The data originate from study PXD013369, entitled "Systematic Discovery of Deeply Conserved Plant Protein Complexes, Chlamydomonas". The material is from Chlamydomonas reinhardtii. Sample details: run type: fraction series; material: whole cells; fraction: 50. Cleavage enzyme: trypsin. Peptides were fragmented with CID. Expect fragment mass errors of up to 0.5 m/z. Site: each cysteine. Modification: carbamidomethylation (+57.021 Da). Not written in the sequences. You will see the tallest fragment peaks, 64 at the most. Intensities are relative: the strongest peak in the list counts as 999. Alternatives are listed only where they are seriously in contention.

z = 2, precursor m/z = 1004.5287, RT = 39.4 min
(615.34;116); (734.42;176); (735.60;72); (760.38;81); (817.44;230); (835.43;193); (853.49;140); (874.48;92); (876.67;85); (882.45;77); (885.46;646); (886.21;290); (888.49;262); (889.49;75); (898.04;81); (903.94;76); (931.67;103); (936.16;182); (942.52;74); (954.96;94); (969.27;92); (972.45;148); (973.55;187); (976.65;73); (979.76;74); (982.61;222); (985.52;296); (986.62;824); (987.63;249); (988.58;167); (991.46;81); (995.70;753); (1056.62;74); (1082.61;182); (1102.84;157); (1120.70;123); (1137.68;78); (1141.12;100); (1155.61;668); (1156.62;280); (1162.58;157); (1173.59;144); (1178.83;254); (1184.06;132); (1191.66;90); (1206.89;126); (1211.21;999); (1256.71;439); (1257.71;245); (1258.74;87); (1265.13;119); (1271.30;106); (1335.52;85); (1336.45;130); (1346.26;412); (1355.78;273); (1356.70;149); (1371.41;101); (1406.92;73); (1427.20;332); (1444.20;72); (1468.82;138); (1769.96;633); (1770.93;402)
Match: HTPGFIVTPAVAGPNDTVSK
Match probability: 99%
Close rivals: nothing close
Formula: C90H142N24O28; Mass error: +0.2 ppm; Intensity explained: 49%; Bond coverage: 10 of 19; From protein: Inosine-5'-monophosphate dehydrogenase (CHLRE_14g614300v5, A8JAP7); Location: 105-124; Neutral mass: 2007.043 Da; Order not shown by the fragments: P3-F5, P9-V11, P14-S19
What each peak is: b7-H2O at 734.42 | b7-H2O isotope at 735.60 | y7 at 760.38 | y8 at 817.44 | b8-H2O at 835.43 | b8 at 853.49 | y18-H2O++ at 876.67 | y18++ at 885.46 | y9 at 888.49 | y9 isotope at 889.49 | b19++ at 931.67 | y19++ at 936.16 | parent-H2O++ at 995.70 | b11 at 1120.70 | y12-H2O at 1137.68 | y12 at 1155.61 | y12 isotope at 1156.62 | b12-H2O at 1173.59 | b12 at 1191.66 | y13 at 1256.71 | y13 isotope at 1257.71 | y14 at 1355.78 | y14 isotope at 1356.70 | y15 at 1468.82 | y18 at 1769.96 | y18 isotope at 1770.93